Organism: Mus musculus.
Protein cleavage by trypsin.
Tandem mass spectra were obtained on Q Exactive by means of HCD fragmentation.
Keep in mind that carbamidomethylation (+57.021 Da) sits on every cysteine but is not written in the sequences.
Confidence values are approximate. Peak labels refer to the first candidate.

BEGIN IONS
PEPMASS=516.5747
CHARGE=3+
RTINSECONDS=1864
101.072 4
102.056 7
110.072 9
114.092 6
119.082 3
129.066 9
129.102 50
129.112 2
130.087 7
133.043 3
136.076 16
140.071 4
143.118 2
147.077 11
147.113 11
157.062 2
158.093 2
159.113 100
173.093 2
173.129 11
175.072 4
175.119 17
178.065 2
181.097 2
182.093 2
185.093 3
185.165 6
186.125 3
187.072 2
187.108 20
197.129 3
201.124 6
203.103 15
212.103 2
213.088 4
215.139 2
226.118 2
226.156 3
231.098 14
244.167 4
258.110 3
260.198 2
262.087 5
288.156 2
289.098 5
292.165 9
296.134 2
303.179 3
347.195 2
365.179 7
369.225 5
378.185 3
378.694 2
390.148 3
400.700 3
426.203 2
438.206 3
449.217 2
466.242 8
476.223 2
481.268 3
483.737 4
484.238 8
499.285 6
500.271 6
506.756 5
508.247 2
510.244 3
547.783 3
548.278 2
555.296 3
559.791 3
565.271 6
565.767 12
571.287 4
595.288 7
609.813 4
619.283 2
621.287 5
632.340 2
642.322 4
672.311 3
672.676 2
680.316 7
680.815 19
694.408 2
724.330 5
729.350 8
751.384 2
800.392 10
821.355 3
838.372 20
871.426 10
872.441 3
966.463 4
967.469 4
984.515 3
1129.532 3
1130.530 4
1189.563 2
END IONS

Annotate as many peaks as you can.
129.10 -> y1-H2O, 147.08 -> a2, 147.11 -> y1, 800.39 -> y8, 871.43 -> y9, 110.07 -> H immonium, 466.24 -> y4-H2O, 729.35 -> y7, 130.09 -> y1-NH3, 365.18 -> y7²⁺, 102.06 -> E immonium, 642.32 -> y6, 101.07 -> Q immonium, 571.29 -> y5, 175.07 -> b2, 258.11 -> b3-H2O, 400.70 -> y8²⁺, 133.04 -> C(cam) immonium, 984.52 -> y10, 547.78 -> y11-H2O²⁺, 548.28 -> y11-NH3²⁺, 157.06 -> b2-H2O, 347.20 -> y3

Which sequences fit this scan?
1. SSTCQLAASASHAEK (99%)

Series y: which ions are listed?
y1, y3, y5, y6, y7, y8, y9 and y10.

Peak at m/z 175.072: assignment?
The peak at m/z 175.072 is b2: the first 2 residues (SS), charge 1+.